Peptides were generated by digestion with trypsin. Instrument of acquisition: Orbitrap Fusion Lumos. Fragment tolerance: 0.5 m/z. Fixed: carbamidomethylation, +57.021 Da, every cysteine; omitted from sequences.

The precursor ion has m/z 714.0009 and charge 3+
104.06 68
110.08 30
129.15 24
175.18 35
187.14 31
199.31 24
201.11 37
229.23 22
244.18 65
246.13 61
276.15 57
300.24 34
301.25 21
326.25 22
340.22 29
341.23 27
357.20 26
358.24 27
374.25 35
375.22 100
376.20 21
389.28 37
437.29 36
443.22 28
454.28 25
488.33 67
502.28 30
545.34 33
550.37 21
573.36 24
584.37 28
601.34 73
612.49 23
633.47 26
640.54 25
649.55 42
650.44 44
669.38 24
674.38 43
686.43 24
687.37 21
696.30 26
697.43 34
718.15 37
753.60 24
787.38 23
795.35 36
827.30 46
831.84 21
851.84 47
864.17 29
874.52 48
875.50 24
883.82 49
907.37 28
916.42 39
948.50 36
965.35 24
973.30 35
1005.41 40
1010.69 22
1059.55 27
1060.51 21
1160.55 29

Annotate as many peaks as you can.
175.18 → y1 +R
545.34 → y4 +QIE
674.38 → y5 +E
787.38 → y6 +L
874.52 → y7 +S
1059.55 → y9 +GQ
1160.55 → y10 +T
649.55 → y11²⁺ +H
718.15 → y12²⁺ +H
753.60 → y13²⁺ +A
827.30 → y14²⁺ +M[Oxidation]
883.82 → y15²⁺ +L
1005.41 → y17²⁺ +NE
246.13 → b2 +MN
375.22 → b3 +E
488.33 → b4 +L
640.54 → y11-H2O²⁺
357.20 → b3-H2O
358.24 → b3-NH3
104.06 → immonium M
110.08 → immonium H
376.20 → b3+i
875.50 → y7+i
1060.51 → y9+i

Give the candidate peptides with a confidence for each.
MNELM[Oxidation]AHHTGQSLEQIER (prob. 99%)

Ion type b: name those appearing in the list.
b2, b3 and b4.

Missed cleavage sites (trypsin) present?
There are none.